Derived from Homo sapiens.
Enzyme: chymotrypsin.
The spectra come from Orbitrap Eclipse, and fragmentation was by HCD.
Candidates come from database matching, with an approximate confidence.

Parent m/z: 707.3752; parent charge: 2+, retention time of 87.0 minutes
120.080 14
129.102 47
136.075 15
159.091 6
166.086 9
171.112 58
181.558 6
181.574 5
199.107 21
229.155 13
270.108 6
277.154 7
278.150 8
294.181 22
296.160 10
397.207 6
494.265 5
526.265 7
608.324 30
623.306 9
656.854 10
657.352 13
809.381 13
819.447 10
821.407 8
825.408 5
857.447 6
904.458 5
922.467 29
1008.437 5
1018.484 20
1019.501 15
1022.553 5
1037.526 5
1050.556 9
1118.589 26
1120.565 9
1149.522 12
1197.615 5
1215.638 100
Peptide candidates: {"TPPPTTPEWIKF": "99%"}
Modifications: none
Chemical formula: C69H100N14O18
Intensity explained: 63%
Backbone bonds with an ion: 8 of 11
Protein: Sodium/potassium-transporting ATPase subunit alpha-1 (ATP1A1, P05023)
Protein positions: 81-92
Taxon: Homo sapiens
Measured neutral mass: 1412.736 Da
Order taken from the database: P4-T5, P7-E8, W9-I10
Peak labels:
1215.638  y10
171.112  a2
608.324  y10^2
1118.589  y9
294.181  y2
199.107  b2
120.080  imm(F)
657.352  y11^2+i
656.854  y11^2
819.447  y6
296.160  b3
1120.565  b10
623.306  internal PPTTPE
166.086  y1
278.150  b3-H2O
821.407  b8
526.265  internal PEWI
277.154  y2-NH3
159.091  imm(W)
397.207  internal PPTT
494.265  b5